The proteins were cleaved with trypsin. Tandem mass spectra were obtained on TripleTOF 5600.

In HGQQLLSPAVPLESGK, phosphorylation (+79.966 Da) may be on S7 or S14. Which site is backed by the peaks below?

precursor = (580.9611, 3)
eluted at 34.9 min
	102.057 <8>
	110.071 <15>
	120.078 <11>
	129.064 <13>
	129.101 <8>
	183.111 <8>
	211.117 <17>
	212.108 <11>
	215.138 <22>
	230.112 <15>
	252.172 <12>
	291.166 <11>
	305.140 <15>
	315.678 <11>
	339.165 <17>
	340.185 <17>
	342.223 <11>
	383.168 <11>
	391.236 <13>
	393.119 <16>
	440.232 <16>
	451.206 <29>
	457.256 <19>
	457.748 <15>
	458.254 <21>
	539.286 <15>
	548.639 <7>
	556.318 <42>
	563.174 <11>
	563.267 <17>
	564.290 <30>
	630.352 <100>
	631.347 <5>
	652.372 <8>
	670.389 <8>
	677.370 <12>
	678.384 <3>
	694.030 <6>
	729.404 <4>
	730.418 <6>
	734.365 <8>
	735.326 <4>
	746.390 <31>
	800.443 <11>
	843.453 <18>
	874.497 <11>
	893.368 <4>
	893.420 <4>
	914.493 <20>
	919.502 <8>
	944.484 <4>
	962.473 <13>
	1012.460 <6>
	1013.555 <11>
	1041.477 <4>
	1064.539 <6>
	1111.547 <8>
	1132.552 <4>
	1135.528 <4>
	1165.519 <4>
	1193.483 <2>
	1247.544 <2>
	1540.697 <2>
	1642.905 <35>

The peptide is HGQQLLS(+79.97)PAVPLESGK; the site is S7. It is S7, and not S14, that fits y(3) at 291.166, y(6) at 630.352 and y(8) at 800.443.

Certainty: 0.99
Fragment matches:
ion	m/z
y(3)	291.166
y(6)	630.352
y(6)²⁺	315.678
y(7)	729.404
y(8)	800.443
b(4)	451.206
b(5)	564.290
b(6)	677.370
b(9)	1012.460
b(10)	1111.547
y(1)-H2O	129.101
b(3)-H2O	305.140
b(7)-H3PO4	746.390
b(8)-H3PO4	843.453
b(9)-H3PO4	914.493
b(9)-H3PO4²⁺	457.748
b(10)-H3PO4	1013.555
internal-PLE	340.185
imm. H	110.071